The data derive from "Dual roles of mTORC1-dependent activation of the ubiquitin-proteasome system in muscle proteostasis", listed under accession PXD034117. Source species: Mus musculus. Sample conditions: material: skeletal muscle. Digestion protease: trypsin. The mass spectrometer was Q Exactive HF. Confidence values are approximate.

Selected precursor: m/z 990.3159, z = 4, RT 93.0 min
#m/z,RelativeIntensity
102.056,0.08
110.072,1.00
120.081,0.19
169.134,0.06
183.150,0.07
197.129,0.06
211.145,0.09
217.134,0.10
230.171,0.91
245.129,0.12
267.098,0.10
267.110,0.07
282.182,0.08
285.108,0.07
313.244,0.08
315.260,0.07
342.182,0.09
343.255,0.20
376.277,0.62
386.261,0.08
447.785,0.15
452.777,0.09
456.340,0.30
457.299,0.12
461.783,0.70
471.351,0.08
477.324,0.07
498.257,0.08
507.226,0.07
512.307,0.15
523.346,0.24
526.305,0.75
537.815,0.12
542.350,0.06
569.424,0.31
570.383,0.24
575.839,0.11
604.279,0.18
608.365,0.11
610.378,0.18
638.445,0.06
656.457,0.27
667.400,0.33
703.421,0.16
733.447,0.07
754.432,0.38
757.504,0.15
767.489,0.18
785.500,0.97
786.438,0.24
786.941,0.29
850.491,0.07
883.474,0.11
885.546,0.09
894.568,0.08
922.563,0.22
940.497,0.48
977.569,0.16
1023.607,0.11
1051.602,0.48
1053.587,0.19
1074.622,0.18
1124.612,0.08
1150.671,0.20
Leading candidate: [TMT6plex]-LILSEHEVPPFFDLK[TMT6plex]PVSVDLALGESGSFK[TMT6plex]
Assignment confidence: 0.99
Mods: a TMT 6/10/11-plex tag on the N-terminus, a TMT 6/10/11-plex tag on K15 and a TMT 6/10/11-plex tag on K30; Elemental formula: C177[13C]12H296N37[15N]3O51; Mass error: +5.9 ppm; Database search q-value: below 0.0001; Precursor neutral mass: 3957.234 Da; Residues whose order the peaks leave open: P9-L21
Labelled peaks: Imm-E 102.06; Imm-H 110.07; Imm-F 120.08; VP-CO internal 169.13; VP internal 197.13; PF-CO internal 217.13; cleaved tag 230.17; PF internal 245.13; EH internal 267.11; a(1) 315.26; PPF internal 342.18; b(1) 343.26; y(1) 376.28; b(6)-H2O(2+) 452.78; b(2) 456.34; b(6)(2+) 461.78; LK[TMT6plex] internal 471.35; PVSVD internal 498.26; PFFD internal 507.23; y(2) 523.35; b(7)(2+) 526.31; b(3) 569.42; b(8)(2+) 575.84; PPFFD internal 604.28; y(3) 610.38; b(4)-H2O 638.45; b(4) 656.46; y(4) 667.40; FDLK[TMT6plex] internal 733.45; y(5) 754.43; a(5) 757.50; b(5)-H2O 767.49; b(5) 785.50; y(6) 883.47; a(6) 894.57; b(6) 922.56; y(7) 940.50; PFFDLK[TMT6plex] internal 977.57; a(7) 1023.61; b(7) 1051.60; y(8) 1053.59; y(9) 1124.61; b(8) 1150.67